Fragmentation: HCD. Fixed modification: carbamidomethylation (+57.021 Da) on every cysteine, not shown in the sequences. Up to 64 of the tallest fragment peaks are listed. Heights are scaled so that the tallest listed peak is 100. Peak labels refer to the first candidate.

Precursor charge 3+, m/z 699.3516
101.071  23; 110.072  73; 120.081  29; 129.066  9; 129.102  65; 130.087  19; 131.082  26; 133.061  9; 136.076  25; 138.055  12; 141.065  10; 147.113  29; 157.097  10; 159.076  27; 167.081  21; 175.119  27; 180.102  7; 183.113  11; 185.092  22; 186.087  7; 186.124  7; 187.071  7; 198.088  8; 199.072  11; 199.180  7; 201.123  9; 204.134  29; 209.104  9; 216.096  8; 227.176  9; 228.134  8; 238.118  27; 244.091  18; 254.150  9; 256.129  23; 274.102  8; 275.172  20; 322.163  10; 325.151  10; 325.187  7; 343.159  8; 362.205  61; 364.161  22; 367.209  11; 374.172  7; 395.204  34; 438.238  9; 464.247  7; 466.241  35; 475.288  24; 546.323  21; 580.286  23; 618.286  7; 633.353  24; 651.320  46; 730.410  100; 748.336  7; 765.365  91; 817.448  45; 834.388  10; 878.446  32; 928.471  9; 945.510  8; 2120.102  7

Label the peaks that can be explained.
[(101.071, "immonium Q"), (110.072, "immonium H"), (129.066, "AG internal"), (129.102, "y_1-H2O"), (130.087, "y_1-NH3"), (131.082, "SA-CO internal"), (141.065, "SA-H2O internal"), (147.113, "y_1"), (157.097, "SP-CO internal"), (159.076, "SA internal"), (167.081, "SP-H2O internal"), (183.113, "LS-H2O internal"), (185.092, "SP internal"), (186.087, "AN internal"), (186.124, "y_2-H2O"), (187.071, "AD internal"), (198.088, "QS-H2O internal"), (201.123, "LS internal"), (204.134, "y_2"), (209.104, "HA internal"), (216.096, "QS internal"), (228.134, "NL internal"), (238.118, "PSA-H2O internal"), (244.091, "DQ internal"), (256.129, "PSA internal"), (274.102, "SAD internal"), (275.172, "y_3"), (343.159, "SPSA internal"), (362.205, "y_4"), (367.209, "a_4"), (395.204, "b_4"), (464.247, "y_10-H2O^2+"), (466.241, "b_5"), (475.288, "y_5"), (546.323, "y_6"), (580.286, "b_6"), (633.353, "y_7"), (651.320, "b_7"), (730.410, "y_8"), (748.336, "b_8-NH3"), (765.365, "b_8"), (817.448, "y_9"), (878.446, "b_9"), (928.471, "y_10-NH3")]

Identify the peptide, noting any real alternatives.
SGLHANANLSADQSPSALSAGK (almost certain, 98%)